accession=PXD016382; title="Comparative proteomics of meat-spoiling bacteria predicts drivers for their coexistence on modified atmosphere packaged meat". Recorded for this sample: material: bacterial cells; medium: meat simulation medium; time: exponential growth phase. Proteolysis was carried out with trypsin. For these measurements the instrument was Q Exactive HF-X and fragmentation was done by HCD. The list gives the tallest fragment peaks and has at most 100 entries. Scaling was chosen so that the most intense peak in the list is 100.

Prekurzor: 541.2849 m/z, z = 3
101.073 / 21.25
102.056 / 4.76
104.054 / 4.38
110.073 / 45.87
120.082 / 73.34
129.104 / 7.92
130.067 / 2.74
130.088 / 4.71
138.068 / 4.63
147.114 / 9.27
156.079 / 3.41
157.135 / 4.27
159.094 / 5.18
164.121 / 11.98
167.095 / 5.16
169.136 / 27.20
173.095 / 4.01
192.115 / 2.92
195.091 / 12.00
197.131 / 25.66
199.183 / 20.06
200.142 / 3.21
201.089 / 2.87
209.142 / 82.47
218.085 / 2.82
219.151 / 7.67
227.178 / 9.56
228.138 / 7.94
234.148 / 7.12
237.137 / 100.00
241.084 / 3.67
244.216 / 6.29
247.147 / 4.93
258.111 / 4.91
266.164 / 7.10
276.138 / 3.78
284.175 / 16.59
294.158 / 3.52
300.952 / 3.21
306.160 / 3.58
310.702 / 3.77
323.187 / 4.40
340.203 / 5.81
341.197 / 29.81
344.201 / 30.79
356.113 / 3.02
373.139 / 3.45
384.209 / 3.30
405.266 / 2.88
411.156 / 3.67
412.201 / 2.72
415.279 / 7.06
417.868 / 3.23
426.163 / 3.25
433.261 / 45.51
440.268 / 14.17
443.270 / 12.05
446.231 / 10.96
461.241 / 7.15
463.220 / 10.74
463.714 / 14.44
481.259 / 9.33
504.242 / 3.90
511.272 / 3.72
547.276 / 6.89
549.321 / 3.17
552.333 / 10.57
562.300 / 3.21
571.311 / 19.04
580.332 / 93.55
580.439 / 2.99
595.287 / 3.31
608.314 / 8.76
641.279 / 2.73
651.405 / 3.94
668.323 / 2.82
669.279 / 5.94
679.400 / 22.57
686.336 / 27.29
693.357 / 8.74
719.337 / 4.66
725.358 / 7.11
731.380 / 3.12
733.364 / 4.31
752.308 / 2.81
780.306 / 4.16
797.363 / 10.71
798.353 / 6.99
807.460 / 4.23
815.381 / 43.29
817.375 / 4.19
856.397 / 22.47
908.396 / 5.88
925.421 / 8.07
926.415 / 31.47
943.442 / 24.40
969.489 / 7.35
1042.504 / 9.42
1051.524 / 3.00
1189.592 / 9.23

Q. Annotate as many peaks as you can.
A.
y1: 147.114
y2: 284.175
y3: 341.197
y4: 440.268
y5: 571.311
y6: 686.336
y7: 815.381
y8: 943.442
y9: 1042.504
y10: 1189.592
y12++: 693.357
b2: 237.137
b4: 433.261
b5: 580.332
b6: 679.400
b6++: 340.203
b7: 807.460
b9: 1051.524
y1-H2O: 129.104
y1-NH3: 130.088
y2-H2O: 266.164
y3-H2O: 323.187
y6-H2O: 668.323
y7-H2O: 797.363
y7-NH3: 798.353
y8-NH3: 926.415
y8-H2O++: 463.220
y8-NH3++: 463.714
a2: 209.142
a4: 405.266
a5: 552.333
a6: 651.405
internal GH-CO: 167.095
internal VP-CO: 169.136
internal GH: 195.091
internal VP: 197.131
internal VQ-CO: 200.142
internal VF-CO: 219.151
internal VQ: 228.138
internal VF: 247.147
internal QE: 258.111
internal VGH: 294.158
internal PVF: 344.201
internal QED: 373.139
internal VPVF: 443.270
Q immonium: 101.073
E immonium: 102.056
M immonium: 104.054
H immonium: 110.073
F immonium: 120.082

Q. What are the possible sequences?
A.
  HVPVFVQEDMVGHK [99%]
Likely interfering peptide: LLHGQVATAWTPDSK, charge 3, m/z 541.96; its peaks: b2 227.178, y2 234.148, y4 446.231, y5 547.276, b5 549.321, y6 733.364